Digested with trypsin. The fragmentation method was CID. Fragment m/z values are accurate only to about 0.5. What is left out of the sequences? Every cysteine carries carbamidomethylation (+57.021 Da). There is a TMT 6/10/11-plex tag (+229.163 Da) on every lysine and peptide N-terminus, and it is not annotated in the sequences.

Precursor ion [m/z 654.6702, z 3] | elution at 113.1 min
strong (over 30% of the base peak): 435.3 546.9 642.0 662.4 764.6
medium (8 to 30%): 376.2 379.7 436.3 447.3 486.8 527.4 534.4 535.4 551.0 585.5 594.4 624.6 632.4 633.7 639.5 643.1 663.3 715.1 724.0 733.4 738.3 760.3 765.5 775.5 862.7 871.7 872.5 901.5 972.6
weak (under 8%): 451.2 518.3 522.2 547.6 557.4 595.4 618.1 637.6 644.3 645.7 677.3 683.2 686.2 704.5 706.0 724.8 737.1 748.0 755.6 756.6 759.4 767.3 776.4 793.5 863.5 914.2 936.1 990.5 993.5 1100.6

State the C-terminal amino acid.
That is arginine (R).

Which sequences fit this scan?
FETMYAQSLQVPYR
Reliability: 99%

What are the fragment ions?
| m/z | ion |
|---|---|
| 764.6 | b11 2+ |
| 642.0 | b9-H2O 2+ |
| 435.3 | y3 |
| 662.4 | y5 |
| 534.4 | y4 |
| 585.5 | b8-H2O 2+ |
| 594.4 | b8 2+ |
| 436.3 | y3 iso1 |
| 486.8 | y8-H2O 2+ or b6 2+ |
| 715.1 | b10 2+ |
| 738.3 | b4 |
| 775.5 | y6 |
| 663.3 | y5 iso1 |
| 551.0 | b7 2+ |
| 901.5 | b5 |
| 535.4 | y4 iso1 |
| 972.6 | b6 or y8-H2O |
| 793.5 | y13 2+ |
| 776.4 | y6 iso1 |
| 1100.6 | b7 |
| 990.5 | y8 |

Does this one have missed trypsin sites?
None were missed.

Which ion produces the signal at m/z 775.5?
m/z 775.5 is labelled y6, which refers to the last 6 residues (LQVPYR), charge 1+.

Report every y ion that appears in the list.
y3, y4, y5, y6, y8 and y13.